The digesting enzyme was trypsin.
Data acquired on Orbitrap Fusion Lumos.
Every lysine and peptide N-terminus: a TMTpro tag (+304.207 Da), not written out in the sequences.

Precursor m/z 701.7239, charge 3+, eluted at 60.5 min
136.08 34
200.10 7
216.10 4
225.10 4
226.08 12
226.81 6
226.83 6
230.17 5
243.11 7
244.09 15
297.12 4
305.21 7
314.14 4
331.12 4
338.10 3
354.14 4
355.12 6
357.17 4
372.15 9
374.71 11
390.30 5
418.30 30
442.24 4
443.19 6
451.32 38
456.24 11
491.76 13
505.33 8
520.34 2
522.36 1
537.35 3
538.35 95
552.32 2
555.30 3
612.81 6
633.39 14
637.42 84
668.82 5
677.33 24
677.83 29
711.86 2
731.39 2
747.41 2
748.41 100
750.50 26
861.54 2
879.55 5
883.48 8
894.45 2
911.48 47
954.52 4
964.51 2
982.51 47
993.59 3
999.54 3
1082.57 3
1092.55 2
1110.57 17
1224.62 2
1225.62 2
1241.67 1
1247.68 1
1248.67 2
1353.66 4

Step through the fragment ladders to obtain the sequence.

Precursor (3+) at m/z 701.7239: neutral mass 2102.150 Da.

From the C-terminus, the y series, with water plus one proton (19.018) as its origin:
y1 451.32: +432.30 = K(+304.21)
y2 538.35: +87.03 = S
y3 637.42: +99.07 = V
y4 750.50: +113.08 = L/I
y5 879.55: +129.05 = E
y6 993.59: +114.04 = N
Delta mass, final y ion to intact peptide (MH+): 1109.57 = a gap that this step does not resolve

Reading the b ions from the N-terminus, with a proton (1.007) as the start:
b1 418.30: +417.29 = L/I with the terminal +304.21
b2 505.33: +87.03 = S
b3 633.39: +128.06 = Q
b4 748.41: +115.02 = D
b5 911.48: +163.07 = Y
b6 982.51: +71.03 = A
b7 1110.57: +128.06 = Q
b8 1224.62: +114.05 = N
b9 1353.66: +129.04 = E

Matched peptide: ISQDYAQNEIVSK. Calculated mass: 2102.150 Da. Note that the steps do not separate L from I.

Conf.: 99%
Explained peaks:
748.41	b4
538.35	y2
637.42	y3
982.51	b6
911.48	b5
451.32	y1
136.08	immonium Y
418.30	b1
750.50	y4
1110.57	b7
244.09	internal QD
633.39	b3
456.24	internal NEIV
372.15	internal QNE
505.33	b2
883.48	a5
305.21	tag ion
243.11	internal QN
200.10	internal AQ
443.19	internal AQNE
879.55	y5
390.30	a1
331.12	internal SQD
216.10	internal SQ
1353.66	b9
354.14	internal QNE-H2O
314.14	internal AQN
954.52	a6
357.17	internal NEI
993.59	y6
1082.57	a7
964.51	b6-H2O
1225.62	b8 M+1
731.39	b4-NH3
894.45	b5-NH3
861.54	y5-H2O
1224.62	b8
520.34	y2-H2O
552.32	y7-H2O++
1092.55	b7-H2O